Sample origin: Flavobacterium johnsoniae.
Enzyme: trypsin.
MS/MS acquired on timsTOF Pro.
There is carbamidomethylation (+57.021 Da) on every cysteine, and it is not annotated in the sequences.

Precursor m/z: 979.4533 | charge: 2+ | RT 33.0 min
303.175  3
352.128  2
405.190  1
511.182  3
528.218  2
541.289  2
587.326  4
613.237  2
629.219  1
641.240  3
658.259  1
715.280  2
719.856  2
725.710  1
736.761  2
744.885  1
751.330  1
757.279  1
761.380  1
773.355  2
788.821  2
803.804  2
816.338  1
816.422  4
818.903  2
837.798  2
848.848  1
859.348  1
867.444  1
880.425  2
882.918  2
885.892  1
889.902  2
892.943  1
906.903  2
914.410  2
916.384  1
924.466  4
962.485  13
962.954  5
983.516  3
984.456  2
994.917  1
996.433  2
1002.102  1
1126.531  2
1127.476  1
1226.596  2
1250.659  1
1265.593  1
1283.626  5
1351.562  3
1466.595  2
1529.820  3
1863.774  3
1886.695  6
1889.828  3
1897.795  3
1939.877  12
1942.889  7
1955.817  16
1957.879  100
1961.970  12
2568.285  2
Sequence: GNAGNNFGTYFNNGNIQR [90%]
Mods: none; Precursor mass error: +4.8 ppm; Share of listed intensity explained: 14%; Cleavages seen: 6 of 17; Protein: Outer membrane receptor for ferrienterochelin and colicins (SAMN05444388_103236, A0A1M5KW87); Location: 263-280; Organism: Flavobacterium johnsoniae; Residues the ladder does not order: G1-N6, T9-Y10, F11-N13, G14-I16, Q17-R18
Assigned peaks:
y_8: 962.485
y_11: 1283.626
y_5: 587.326
y_2: 303.175
b_6-NH3: 511.182
b_8-NH3: 715.280
b_10: 996.433
b_6: 528.218
y_10: 1226.596
b_7-NH3: 658.259
b_9-NH3: 816.338
y_11-H2O: 1265.593